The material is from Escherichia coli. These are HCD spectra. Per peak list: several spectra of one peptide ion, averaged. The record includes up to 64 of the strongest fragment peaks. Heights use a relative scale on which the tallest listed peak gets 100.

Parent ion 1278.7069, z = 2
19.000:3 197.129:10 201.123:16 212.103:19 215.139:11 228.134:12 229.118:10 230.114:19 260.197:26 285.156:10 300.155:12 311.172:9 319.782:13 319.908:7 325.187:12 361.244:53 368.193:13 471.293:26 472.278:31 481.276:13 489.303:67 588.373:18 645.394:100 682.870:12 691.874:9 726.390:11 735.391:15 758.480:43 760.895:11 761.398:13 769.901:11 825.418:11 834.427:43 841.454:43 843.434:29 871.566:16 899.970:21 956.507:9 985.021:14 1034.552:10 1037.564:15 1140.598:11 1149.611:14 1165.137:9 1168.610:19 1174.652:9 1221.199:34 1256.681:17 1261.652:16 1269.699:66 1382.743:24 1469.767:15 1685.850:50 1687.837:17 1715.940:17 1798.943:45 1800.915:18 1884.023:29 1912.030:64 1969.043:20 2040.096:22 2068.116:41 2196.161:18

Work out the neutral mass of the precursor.
Result 2555.399 Da; calc: (m/z − 1.00728) × 2.

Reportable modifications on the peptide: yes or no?
No, none to report.

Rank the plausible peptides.
DIANTGLRPVMTLSSEIIGVQTLK
Certainty: 99%

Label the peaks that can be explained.
mz,ion
197.13,internal PV
201.12,a(2)
212.10,internal QT-H2O
215.14,internal TL
228.13,internal VQ
229.12,b(2)
230.11,internal QT
260.20,y(2)
285.16,internal GVQ
300.16,b(3)
361.24,y(3)
471.29,y(4)-H2O
472.28,y(4)-NH3
489.30,y(4)
588.37,y(5)
645.39,y(6)
682.87,b(13)-H2O(2+)
691.87,b(13)(2+)
726.39,b(14)-H2O(2+)
735.39,b(14)(2+)
758.48,y(7)
769.90,b(15)-H2O(2+)
834.43,b(16)-H2O(2+)
841.45,b(8)
843.43,b(16)(2+)
871.57,y(8)
899.97,b(17)(2+)
956.51,b(18)(2+)
985.02,b(19)(2+)
1034.55,b(20)(2+)
1037.56,b(10)
1140.60,b(22)-NH3(2+)
1168.61,b(11)
1174.65,y(11)
1221.20,y(23)(2+)
1382.74,b(13)
1469.77,b(14)
1685.85,b(16)
1715.94,y(16)
1798.94,b(17)
1884.02,a(18)
1912.03,b(18)
1969.04,b(19)
2040.10,a(20)
2068.12,b(20)
2196.16,b(21)

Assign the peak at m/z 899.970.
The peak at m/z 899.970 comes from b(17)(2+), that is, the first 17 residues (DIANTGLRPVMTLSSEI), charge 2+.

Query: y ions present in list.
y2, y3, y4, y5, y6, y7, y8, y11, y16 and y23.

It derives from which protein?
Alanine racemase, catabolic (dadX, P29012), residues 223 to 246.

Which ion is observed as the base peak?
The ion y(6) gives the peak at m/z 645.394; it corresponds to the last 6 residues (GVQTLK), charge 1+.